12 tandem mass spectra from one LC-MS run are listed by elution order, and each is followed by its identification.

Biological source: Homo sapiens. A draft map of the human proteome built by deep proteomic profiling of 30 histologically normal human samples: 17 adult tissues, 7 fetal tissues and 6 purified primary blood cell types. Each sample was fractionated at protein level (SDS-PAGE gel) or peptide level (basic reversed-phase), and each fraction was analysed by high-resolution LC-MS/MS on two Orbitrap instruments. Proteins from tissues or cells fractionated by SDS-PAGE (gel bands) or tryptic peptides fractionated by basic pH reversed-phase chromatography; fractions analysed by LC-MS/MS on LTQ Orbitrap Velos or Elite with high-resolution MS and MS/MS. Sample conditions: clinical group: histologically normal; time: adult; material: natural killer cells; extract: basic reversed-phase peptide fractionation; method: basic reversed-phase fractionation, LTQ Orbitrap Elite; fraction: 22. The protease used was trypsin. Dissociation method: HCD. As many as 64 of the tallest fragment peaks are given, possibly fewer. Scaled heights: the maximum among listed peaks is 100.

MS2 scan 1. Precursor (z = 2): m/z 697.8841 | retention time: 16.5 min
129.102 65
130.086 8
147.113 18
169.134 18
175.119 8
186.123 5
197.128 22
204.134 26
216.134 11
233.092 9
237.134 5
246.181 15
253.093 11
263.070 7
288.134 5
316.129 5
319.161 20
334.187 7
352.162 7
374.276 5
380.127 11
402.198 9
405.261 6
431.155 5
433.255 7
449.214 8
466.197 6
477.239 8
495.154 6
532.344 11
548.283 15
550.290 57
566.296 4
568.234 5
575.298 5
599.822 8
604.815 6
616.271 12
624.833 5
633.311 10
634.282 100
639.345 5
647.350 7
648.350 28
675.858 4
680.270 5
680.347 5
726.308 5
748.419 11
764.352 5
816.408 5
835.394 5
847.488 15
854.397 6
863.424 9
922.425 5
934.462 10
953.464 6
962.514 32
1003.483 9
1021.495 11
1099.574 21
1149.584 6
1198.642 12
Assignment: VPVHDVTDASKVK
Conf.: almost certain, 99%
Mods: none
Elemental formula: C61H103N17O20
Calculated monoisotopic mass: 1393.7565 Da
From protein: Filamin-A (FLNA, P21333)
Residues: 1440-1452
Fragment ions:
129.102 y1-18
130.086 y1-17
147.113 y1
169.134 a2
197.128 b2
216.134 SK internal
237.134 VH internal
246.181 y2
253.093 HD internal
334.187 PVH internal
352.162 VHD internal
374.276 y3
402.198 DASK internal
405.261 a4
433.255 b4
449.214 PVHD internal
532.344 y5
548.283 b5
550.290 y10^2
566.296 b11-18^2
575.298 b11^2
599.822 y11^2
624.833 b12^2
639.345 y12-18^2
647.350 b6
648.350 y12^2
748.419 y7
847.488 y8
863.424 b8
934.462 b9
962.514 y9
1003.483 b10-18
1021.495 b10
1099.574 y10
1149.584 b11
1198.642 y11

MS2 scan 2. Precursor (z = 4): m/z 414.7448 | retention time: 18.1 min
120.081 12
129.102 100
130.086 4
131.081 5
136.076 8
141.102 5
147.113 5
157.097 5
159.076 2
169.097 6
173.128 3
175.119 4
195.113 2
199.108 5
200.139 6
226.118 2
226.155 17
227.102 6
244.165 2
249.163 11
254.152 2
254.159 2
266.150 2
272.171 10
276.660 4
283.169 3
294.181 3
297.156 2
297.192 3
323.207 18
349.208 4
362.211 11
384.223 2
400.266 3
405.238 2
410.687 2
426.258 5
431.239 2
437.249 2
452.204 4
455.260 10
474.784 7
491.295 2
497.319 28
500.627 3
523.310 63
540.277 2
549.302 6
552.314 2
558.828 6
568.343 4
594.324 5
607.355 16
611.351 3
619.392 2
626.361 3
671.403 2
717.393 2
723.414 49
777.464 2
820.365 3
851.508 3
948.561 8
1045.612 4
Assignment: [Carbamyl]-LSAKPAPPKPEPRPK
Conf.: almost certain, 99%
Mods: carbamylation on the N-terminus
Elemental formula: C75H126N22O20
Calculated monoisotopic mass: 1654.9519 Da
From protein: High mobility group nucleosome-binding domain-containing protein 4 (HMGN4, O00479)
Residues: 28-42
Fragment ions:
129.102 a1
130.086 y1-17
131.081 SA-28 internal
141.102 PA-28 internal
147.113 y1
157.097 b1
159.076 SA internal
169.097 PA internal
195.113 PP internal
199.108 PE-28 internal
200.139 AK internal
226.118 b2-18
226.155 y2-18
227.102 PE internal
244.165 y2
249.163 y4^2
254.159 PR internal
266.150 PAP internal
297.156 b3-18
297.192 AKP internal
323.207 PPK internal
349.208 y9^3
362.211 y6^2
384.223 SAKP internal
400.266 y3
405.238 y11^3
426.258 y7^2
474.784 y8^2
491.295 PAPPK internal
497.319 y4
500.627 y14^3
523.310 y9^2
549.302 PPKPE internal
558.828 y10^2
594.324 b6-17
607.355 y11^2
611.351 b6
626.361 y5
671.403 y12^2
723.414 y6
851.508 y7
948.561 y8
1045.612 y9

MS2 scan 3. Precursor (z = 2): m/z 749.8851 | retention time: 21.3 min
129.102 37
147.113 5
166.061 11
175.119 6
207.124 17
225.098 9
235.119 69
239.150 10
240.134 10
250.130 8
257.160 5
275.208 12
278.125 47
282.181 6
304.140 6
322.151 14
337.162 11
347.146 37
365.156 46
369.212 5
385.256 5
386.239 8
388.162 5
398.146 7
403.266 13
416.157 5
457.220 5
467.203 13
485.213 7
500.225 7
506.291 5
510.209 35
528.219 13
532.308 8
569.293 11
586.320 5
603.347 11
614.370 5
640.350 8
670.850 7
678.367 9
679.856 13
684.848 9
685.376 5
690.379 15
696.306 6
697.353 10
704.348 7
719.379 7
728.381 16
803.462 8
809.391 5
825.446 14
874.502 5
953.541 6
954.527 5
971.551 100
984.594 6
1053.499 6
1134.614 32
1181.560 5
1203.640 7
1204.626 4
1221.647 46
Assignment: [Carbamyl]-PHSYPALSAEQKK
Conf.: almost certain, 99%
Mods: carbamylation on the N-terminus
Elemental formula: C66H103N19O21
Calculated monoisotopic mass: 1497.7576 Da
From protein: Fructose-bisphosphate aldolase C (ALDOC, P09972)
Residues: 2-14
Fragment ions:
129.102 y1-18
147.113 y1
225.098 HS internal
250.130 a2
257.160 QK internal
275.208 y2
278.125 b2
282.181 PAL internal
337.162 a3
347.146 b3-18
365.156 b3
369.212 PALS internal
385.256 y3-18
386.239 y3-17
388.162 HSY internal
403.266 y3
485.213 HSYP internal
500.225 a4
510.209 b4-18
528.219 b4
532.308 y4
569.293 PALSAE internal
586.320 y5-17
603.347 y5
670.850 y12-18^2
679.856 y12^2
690.379 y6
696.306 b6
803.462 y7
809.391 b7
874.502 y8
953.541 y9-18
954.527 y9-17
971.551 y9
1134.614 y10
1203.640 y11-18
1204.626 y11-17
1221.647 y11

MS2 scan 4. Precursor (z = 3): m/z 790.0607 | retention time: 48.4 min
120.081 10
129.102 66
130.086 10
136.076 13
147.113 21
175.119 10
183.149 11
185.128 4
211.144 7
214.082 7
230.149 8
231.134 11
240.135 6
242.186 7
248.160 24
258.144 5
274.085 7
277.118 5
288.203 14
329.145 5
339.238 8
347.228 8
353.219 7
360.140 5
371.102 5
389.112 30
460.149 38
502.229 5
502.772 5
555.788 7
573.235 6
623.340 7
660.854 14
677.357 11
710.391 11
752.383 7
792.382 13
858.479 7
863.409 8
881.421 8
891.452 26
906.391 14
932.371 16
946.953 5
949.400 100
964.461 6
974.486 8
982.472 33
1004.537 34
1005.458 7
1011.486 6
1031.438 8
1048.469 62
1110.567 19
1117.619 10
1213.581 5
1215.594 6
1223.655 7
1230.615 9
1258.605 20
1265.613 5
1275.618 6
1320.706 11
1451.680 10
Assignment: [Carbamyl]-AAFERESDVPLKTEEFEVTK
Conf.: almost certain, 99%
Mods: carbamylation on the N-terminus
Elemental formula: C104H162N26O37
Calculated monoisotopic mass: 2367.1594 Da
From protein: Myeloid-derived growth factor (MYDGF, Q969H8)
Residues: 126-145
Fragment ions:
120.081 imm. F
129.102 y1-18
130.086 y1-17
147.113 y1
183.149 PL-28 internal
211.144 PL internal
230.149 y2-18
231.134 y2-17
242.186 LK internal
248.160 y2
277.118 FE internal
339.238 PLK internal
347.228 y3
360.140 TEE internal
502.229 ERES internal
555.788 y9^2
623.340 y5
660.854 y11^2
710.391 y12^2
752.383 y6
863.409 y7-18
881.421 y7
932.371 b8-17
946.953 b16^2
949.400 b8
964.461 y8-18
982.472 y8
1031.438 b9-17
1048.469 b9
1110.567 y9
1223.655 y10
1230.615 a11
1258.605 b11
1320.706 y11

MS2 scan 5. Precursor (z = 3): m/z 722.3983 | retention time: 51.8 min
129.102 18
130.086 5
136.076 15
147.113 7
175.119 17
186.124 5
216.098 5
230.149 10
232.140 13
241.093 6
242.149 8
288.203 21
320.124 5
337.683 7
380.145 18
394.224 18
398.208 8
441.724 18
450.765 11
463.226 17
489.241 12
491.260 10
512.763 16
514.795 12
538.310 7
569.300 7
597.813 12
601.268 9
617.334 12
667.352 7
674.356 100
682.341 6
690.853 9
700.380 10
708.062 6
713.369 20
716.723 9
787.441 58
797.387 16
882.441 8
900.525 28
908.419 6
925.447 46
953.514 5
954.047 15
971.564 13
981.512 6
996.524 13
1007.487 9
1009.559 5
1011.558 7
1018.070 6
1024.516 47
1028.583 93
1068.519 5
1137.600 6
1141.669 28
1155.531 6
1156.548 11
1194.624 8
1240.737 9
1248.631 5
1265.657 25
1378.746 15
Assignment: [Carbamyl]-SQEGRPVQVIGALIGKQEGR
Conf.: almost certain, 99%
Mods: carbamylation on the N-terminus
Elemental formula: C91H157N31O30
Calculated monoisotopic mass: 2164.1713 Da
From protein: COP9 signalosome complex subunit 6 (COPS6, Q7L5N1)
Residues: 60-79
Fragment ions:
175.119 y1
186.124 GK internal
232.140 y2
241.093 b2-18
242.149 IGA internal
337.683 y6^2
394.224 y7^2
450.765 y8^2
463.226 b8^2
489.241 y4
512.763 b9^2
514.795 y10^2
569.300 b10^2
597.813 b11^2
601.268 b5
617.334 y5
674.356 y6
716.723 parent-17^3
787.441 y7
797.387 b7
900.525 y8
908.419 b8-17
925.447 b8
954.047 y18^2
971.564 y9
996.524 a9
1007.487 b9-17
1009.559 y19-17^2
1011.558 y10-17
1018.070 y19^2
1024.516 b9
1028.583 y10
1137.600 b10
1141.669 y11
1194.624 b11
1240.737 y12
1248.631 b12-17
1265.657 b12
1378.746 b13

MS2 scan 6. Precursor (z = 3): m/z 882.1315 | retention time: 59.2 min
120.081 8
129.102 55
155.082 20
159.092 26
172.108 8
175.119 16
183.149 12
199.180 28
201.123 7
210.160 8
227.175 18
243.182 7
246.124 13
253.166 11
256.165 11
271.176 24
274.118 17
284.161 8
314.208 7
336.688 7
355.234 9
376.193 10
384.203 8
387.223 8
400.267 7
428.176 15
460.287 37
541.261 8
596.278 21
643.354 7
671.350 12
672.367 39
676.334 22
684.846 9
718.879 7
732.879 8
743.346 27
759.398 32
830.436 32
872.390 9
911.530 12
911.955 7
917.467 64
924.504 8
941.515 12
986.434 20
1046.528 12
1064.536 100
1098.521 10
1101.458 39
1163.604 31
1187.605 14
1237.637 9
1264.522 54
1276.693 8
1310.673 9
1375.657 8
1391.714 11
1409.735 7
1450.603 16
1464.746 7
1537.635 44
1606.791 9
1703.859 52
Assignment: [Carbamyl]-KVTSVVFHPSQDLVFSASPDATIR
Conf.: almost certain, 99%
Mods: carbamylation on the N-terminus
Elemental formula: C118H186N32O37
Calculated monoisotopic mass: 2643.3657 Da
From protein: Pre-mRNA-processing factor 19 (PRPF19, Q9UMS4)
Residues: 266-289
Fragment ions:
120.081 imm. F
172.108 b1
175.119 y1
201.123 VT internal
243.182 a2
253.166 b2-18
271.176 b2
336.688 y6^2
384.203 VFH internal
387.223 VTSV internal
428.176 PSQD internal
460.287 y4
541.261 PSQDL internal
672.367 y6
676.334 b12-17^2
684.846 b12^2
732.879 b13-17^2
759.398 y7
830.436 y8
911.955 y17-18^2
917.467 y9
941.515 b8
1046.528 y10-18
1064.536 y10
1163.604 y11
1187.605 y22^2
1276.693 y12
1391.714 y13
1464.746 b13-17
1703.859 y16

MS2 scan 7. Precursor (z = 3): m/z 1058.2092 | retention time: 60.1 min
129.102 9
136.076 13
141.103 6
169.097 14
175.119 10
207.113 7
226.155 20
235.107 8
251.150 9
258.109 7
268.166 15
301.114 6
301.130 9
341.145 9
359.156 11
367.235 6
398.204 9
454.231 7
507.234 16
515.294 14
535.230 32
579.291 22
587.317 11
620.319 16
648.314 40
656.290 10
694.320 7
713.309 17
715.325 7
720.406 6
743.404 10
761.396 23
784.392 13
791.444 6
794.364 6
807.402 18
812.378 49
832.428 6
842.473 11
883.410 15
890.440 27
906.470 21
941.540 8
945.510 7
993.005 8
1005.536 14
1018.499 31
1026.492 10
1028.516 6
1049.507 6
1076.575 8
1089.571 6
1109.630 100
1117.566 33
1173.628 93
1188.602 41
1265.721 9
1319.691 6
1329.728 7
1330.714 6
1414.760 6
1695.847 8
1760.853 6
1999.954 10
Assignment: AYYHLLEQVAPKGDEEGVPAVVIDM[Oxidation]SGLR
Conf.: almost certain, 99%
Mods: oxidation on M25
Elemental formula: C141H222N36O45S
Calculated monoisotopic mass: 3171.5911 Da
From protein: Plastin-2 (LCP1, P13796)
Residues: 298-326
Fragment ions:
136.076 imm. Y
141.103 AP-28 internal
169.097 AP internal
175.119 y1
207.113 a2
226.155 PK internal
235.107 b2
251.150 HL internal
258.109 EQ internal
268.166 VAP internal
301.130 YH internal
367.235 VPAV internal
398.204 PKGD internal
507.234 a4
515.294 y5-64
535.230 b4
579.291 y5
587.317 y11^2
620.319 a5
648.314 b5
656.290 PKGDEE internal
694.320 y6
743.404 y7-64
761.396 b6
784.392 b14-18^2
807.402 y7
842.473 y8-64
890.440 b7
906.470 y8
941.540 y9-64
993.005 y19^2
1005.536 y9
1018.499 b8
1028.516 y20^2
1076.575 y10
1089.571 a9
1109.630 y11-64
1117.566 b9
1173.628 y11
1188.602 b10
1265.721 y13-64
1319.691 y25^2
1329.728 y13
1695.847 y17-64

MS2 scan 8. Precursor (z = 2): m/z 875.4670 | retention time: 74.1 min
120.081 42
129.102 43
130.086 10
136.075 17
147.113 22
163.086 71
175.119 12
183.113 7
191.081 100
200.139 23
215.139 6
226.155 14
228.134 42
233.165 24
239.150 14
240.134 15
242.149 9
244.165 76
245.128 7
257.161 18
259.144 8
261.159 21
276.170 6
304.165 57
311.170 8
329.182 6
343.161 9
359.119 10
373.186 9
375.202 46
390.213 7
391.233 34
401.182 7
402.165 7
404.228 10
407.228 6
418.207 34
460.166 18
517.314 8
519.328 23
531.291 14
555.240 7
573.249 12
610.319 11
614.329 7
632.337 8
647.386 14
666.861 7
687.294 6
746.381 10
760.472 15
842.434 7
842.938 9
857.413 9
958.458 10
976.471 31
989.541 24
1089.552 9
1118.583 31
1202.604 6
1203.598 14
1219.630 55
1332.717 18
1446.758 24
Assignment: [Carbamyl]-FLNLTENDIQKFPK
Conf.: almost certain, 99%
Mods: carbamylation on the N-terminus
Elemental formula: C80H124N20O24
Calculated monoisotopic mass: 1748.9097 Da
From protein: Lymphocyte cytosolic protein 2 (LCP2, Q13094)
Residues: 46-59
Fragment ions:
120.081 imm. F
129.102 y1-18
130.086 y1-17
147.113 y1
163.086 a1
191.081 b1
200.139 LN-28 internal
215.139 LT internal
226.155 y2-18
228.134 LN internal
242.149 IQ internal
244.165 y2
245.128 FP internal
257.161 QK internal
276.170 a2
304.165 b2
311.170 NLT-18 internal
329.182 NLT internal
343.161 NDI internal
359.119 END internal
390.213 a3
391.233 y3
401.182 b3-17
404.228 QKF internal
418.207 b3
460.166 TEND internal
517.314 IQKF internal
519.328 y4
531.291 b4
610.319 y10^2
614.329 b5-18
632.337 b5
647.386 y5
666.861 y11^2
760.472 y6
857.413 b7-18
989.541 y8
1118.583 y9
1202.604 y10-17
1219.630 y10
1332.717 y11
1446.758 y12

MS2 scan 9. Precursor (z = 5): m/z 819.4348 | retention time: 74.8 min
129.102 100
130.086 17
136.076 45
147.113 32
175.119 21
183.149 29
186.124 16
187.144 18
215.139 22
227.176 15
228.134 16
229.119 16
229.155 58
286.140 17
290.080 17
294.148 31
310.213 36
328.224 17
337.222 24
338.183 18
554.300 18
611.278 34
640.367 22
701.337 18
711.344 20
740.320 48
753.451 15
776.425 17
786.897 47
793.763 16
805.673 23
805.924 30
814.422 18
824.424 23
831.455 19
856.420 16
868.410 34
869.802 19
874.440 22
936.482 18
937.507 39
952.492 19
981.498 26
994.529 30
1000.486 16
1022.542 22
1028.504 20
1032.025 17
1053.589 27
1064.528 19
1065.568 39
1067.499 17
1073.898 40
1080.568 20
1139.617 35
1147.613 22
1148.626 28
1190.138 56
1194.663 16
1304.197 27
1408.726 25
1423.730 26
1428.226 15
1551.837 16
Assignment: LTLVC[Carbamidomethyl]ESAPGPITM[Oxidation]DLTGDLEALKKETIVLKEGSEYR
Conf.: almost certain, 99%
Mods: carbamidomethylation on C5 and oxidation on M14
Elemental formula: C178H298N44O61S2
Calculated monoisotopic mass: 4092.1011 Da
From protein: Rho GDP-dissociation inhibitor 2 (ARHGDIB, P52566)
Residues: 72-108
Fragment ions:
136.076 imm. Y
175.119 y1
187.144 a2
215.139 b2
229.119 DL internal
286.140 GDL internal
290.080 C[Carbamidomethyl]E internal
310.213 b3-18
328.224 b3
338.183 y2
611.278 y5
740.320 y6
776.425 y13^2
793.763 y21^3
831.455 y22^3
856.420 b8-18
868.410 y7
869.802 y23^3
874.440 b8
952.492 y25^3
981.498 y8
1022.542 y27^3
1028.504 b10
1053.589 y18^2
1073.898 y29^3
1080.568 y9
1139.617 y20^2
1190.138 y21^2
1304.197 y23^2
1423.730 y12
1428.226 y25^2
1551.837 y13

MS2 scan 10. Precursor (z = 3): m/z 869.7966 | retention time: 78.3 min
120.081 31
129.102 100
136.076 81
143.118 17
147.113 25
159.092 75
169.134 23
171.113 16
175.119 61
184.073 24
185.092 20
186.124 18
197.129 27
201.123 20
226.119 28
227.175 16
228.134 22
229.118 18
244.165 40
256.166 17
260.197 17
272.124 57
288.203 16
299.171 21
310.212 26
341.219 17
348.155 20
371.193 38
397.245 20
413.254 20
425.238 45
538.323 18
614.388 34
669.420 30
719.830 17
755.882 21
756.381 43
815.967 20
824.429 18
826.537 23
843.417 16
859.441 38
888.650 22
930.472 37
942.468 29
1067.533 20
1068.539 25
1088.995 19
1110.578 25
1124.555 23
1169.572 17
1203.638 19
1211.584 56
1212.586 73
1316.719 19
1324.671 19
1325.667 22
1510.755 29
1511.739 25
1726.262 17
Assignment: [Carbamyl]-DLVTTLGGALLWLSGHAGTQAQGAAR
Conf.: highly likely, 90%
Mods: carbamylation on the N-terminus
Elemental formula: C113H183N35O36
Calculated monoisotopic mass: 2606.3565 Da
From protein: Thymidine phosphorylase (TYMP, P19971)
Residues: 304-329
Fragment ions:
159.092 imm. W
175.119 y1
228.134 LGG internal
272.124 b2
299.171 LGGA internal
371.193 b3
413.254 LLW internal
755.882 y15^2
859.441 y9
930.472 y10
1067.533 y11
1068.539 y11 M+1
1110.578 y23-17^2
1124.555 y12
1211.584 y13
1212.586 y13 M+1
1324.671 y14
1325.667 y14 M+1
1510.755 y15

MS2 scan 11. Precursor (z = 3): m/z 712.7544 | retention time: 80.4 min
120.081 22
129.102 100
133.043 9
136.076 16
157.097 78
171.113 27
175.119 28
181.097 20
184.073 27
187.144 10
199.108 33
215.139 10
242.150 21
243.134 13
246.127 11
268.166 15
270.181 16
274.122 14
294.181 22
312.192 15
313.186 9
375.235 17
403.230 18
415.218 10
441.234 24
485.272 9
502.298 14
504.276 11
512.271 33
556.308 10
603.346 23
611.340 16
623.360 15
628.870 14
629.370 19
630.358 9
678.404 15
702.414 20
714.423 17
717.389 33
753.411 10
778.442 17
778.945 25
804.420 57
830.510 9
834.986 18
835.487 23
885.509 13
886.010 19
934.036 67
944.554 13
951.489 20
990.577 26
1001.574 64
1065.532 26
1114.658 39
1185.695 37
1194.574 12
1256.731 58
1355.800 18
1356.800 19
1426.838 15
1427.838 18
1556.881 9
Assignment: [Carbamyl]-ILPTLEAVAALGNKVVESLR
Conf.: almost certain, 99%
Mods: carbamylation on the N-terminus
Elemental formula: C95H166N26O29
Calculated monoisotopic mass: 2135.2314 Da
From protein: Interleukin enhancer-binding factor 2 (ILF2, Q12905)
Residues: 128-147
Fragment ions:
129.102 a1
157.097 b1
171.113 AV internal
175.119 y1
181.097 PT-18 internal
187.144 TL-28 internal
199.108 PT internal
215.139 TL internal
242.150 AVA internal
243.134 LE internal
270.181 b2
294.181 LPT-18 internal
312.192 LPT internal
313.186 AVAA internal
375.235 y3
415.218 TLEA internal
441.234 PTLE internal
504.276 y4
512.271 PTLEA internal
603.346 y5
611.340 PTLEAV internal
628.870 y12^2
629.370 y12^2 M+1
678.404 y13^2
702.414 y6
778.442 y15^2
778.945 y15^2 M+1
830.510 y7
834.986 y16^2
835.487 y16^2 M+1
885.509 y17^2
886.010 y17^2 M+1
934.036 y18^2
944.554 y8
990.577 y19^2
1001.574 y9
1114.658 y10
1185.695 y11
1256.731 y12
1355.800 y13
1356.800 y13 M+1
1426.838 y14
1427.838 y14 M+1

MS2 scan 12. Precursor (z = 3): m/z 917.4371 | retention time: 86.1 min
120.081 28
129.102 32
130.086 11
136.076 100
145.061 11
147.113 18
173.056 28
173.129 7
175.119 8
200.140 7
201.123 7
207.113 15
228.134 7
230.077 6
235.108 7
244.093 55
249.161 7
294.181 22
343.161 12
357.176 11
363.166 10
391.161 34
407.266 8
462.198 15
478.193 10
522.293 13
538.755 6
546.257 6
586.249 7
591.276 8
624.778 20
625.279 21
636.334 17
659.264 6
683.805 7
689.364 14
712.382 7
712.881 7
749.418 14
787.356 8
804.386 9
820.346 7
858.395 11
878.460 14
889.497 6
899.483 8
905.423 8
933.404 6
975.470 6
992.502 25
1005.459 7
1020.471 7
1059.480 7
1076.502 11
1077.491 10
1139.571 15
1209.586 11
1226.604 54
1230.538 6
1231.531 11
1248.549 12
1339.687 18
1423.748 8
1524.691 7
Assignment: [Carbamyl]-EAFAKVDTDGNGYISFNELNDLFK
Conf.: almost certain, 99%
Mods: carbamylation on the N-terminus
Elemental formula: C123H180N30O42
Calculated monoisotopic mass: 2749.2871 Da
From protein: Plastin-2 (LCP1, P13796)
Residues: 16-39
Fragment ions:
120.081 imm. F
129.102 y1-18
130.086 y1-17
136.076 imm. Y
145.061 a1
147.113 y1
173.056 b1
173.129 IS-28 internal
200.140 AK internal
201.123 IS internal
207.113 SF-28 internal
228.134 LN internal
230.077 ND internal
235.108 SF internal
244.093 b2
294.181 y2
343.161 LND internal
357.176 NEL internal
363.166 a3
391.161 b3
407.266 y3
462.198 b4
478.193 SFNE internal
522.293 y4
624.778 b12^2
625.279 b12^2 M+1
636.334 y5
689.364 b6
749.418 y6
787.356 b7-17
804.386 b7
878.460 y7
975.470 y8-17
992.502 y8
1020.471 b9
1059.480 b10-18
1077.491 b10
1139.571 y9
1209.586 y10-17
1226.604 y10
1230.538 b12-18
1231.531 b12-17
1248.549 b12
1339.687 y11
1524.691 b14